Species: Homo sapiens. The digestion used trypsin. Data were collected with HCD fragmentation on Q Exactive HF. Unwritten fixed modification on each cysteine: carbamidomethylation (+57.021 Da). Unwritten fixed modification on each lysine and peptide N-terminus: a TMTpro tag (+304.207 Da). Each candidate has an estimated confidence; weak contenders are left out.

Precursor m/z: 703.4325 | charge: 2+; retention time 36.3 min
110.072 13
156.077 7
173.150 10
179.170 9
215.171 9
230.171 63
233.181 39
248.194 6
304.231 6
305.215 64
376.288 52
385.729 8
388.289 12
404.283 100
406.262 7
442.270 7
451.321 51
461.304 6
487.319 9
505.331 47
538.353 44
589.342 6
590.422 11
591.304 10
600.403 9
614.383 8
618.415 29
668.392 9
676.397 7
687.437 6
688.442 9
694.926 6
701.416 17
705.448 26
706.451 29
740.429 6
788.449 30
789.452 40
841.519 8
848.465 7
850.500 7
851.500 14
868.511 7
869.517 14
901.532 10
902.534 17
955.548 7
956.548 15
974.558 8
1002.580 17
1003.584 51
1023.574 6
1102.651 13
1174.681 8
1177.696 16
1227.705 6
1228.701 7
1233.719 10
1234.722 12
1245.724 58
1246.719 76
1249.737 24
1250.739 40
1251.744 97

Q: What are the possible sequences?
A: VTLSYSK (99%)

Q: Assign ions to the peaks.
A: [(404.283, "b1"), (305.215, "tag ion"), (376.288, "a1"), (451.321, "y1"), (505.331, "b2"), (538.353, "y2"), (788.449, "y4"), (618.415, "b3"), (705.448, "b4"), (1002.580, "y6"), (701.416, "y3"), (590.422, "a3"), (901.532, "y5"), (487.319, "b2-H2O"), (600.403, "b3-H2O"), (955.548, "b6"), (868.511, "b5"), (850.500, "b5-H2O"), (687.437, "b4-H2O")]

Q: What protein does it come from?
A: WASH complex subunit 2C (WASHC2C, Q9Y4E1), residues 517 to 523.

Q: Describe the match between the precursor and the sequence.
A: Theoretical m/z = 703.4310, thus error = +2.2 ppm.

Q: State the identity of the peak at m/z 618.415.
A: That peak, m/z 618.415, is b3: the first 3 residues (VTL), charge 1+.